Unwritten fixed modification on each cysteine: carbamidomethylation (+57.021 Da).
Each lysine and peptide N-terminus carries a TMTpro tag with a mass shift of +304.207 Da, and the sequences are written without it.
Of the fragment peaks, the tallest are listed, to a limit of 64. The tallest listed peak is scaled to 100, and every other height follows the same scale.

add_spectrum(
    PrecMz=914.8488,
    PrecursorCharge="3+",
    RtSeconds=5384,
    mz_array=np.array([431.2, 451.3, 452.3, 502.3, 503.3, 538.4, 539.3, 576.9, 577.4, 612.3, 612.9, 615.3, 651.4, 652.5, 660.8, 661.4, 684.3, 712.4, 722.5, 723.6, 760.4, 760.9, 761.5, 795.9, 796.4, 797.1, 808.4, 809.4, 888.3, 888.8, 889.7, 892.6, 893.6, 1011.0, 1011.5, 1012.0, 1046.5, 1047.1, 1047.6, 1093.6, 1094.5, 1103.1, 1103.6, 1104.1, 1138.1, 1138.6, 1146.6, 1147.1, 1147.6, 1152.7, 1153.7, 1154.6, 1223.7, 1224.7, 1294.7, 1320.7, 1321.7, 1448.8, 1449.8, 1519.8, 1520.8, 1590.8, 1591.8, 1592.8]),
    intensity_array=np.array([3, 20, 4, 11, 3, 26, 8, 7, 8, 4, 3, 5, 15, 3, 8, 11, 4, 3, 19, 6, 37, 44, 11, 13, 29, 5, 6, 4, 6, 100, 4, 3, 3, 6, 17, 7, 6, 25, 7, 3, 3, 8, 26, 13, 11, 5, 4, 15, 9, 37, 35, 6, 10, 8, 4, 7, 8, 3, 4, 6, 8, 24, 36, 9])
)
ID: DFQLVGEQVQAAPYGIAISK
Confidence: 0.99
Elemental formula: C113[13C]14H202N26[15N]4O36 | Theoretical neutral mass: 2741.5249 Da | Precursor mass error: -0.1 ppm | Share of listed intensity explained: 43% | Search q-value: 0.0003 | Stretches of unproven order: D1-L4, V5-E7, Q8-V9, P13-Y14, G15-I16
Matched peaks: {"y1": 451.3, "y1 13C": 452.3, "y2": 538.4, "y8(2+)": 576.9, "y3": 651.4, "y3 13C": 652.5, "b9(2+)": 660.8, "y11(2+)": 712.4, "y4": 722.5, "y4 13C": 723.6, "b11(2+)": 760.4, "b12(2+)": 795.9, "b4": 808.4, "b4 13C": 809.4, "y6": 892.6, "b16(2+)": 1011.5, "b7": 1093.6, "b18(2+)": 1103.6, "b19-18(2+) or b19-17(2+)": 1138.1, "b19(2+)": 1147.1, "y8": 1152.7, "y9": 1223.7, "y9 13C": 1224.7, "y10": 1294.7, "b9": 1320.7, "b10": 1448.8, "b11": 1519.8, "b12": 1590.8}

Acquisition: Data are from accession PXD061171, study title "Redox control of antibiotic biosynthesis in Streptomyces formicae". The sample was sourced from Streptomyces formicae. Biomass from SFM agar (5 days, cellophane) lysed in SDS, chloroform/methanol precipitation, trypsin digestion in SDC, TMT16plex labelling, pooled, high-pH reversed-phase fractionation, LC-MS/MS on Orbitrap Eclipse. Conditions of this sample: material: whole-cell biomass; medium: SFM agar; time: 5 days growth. Proteins were cut into peptides with trypsin. The measurements used Orbitrap Eclipse as the mass spectrometer and CID for fragmentation. Fragment masses are of low resolution, good to about 0.5 m/z.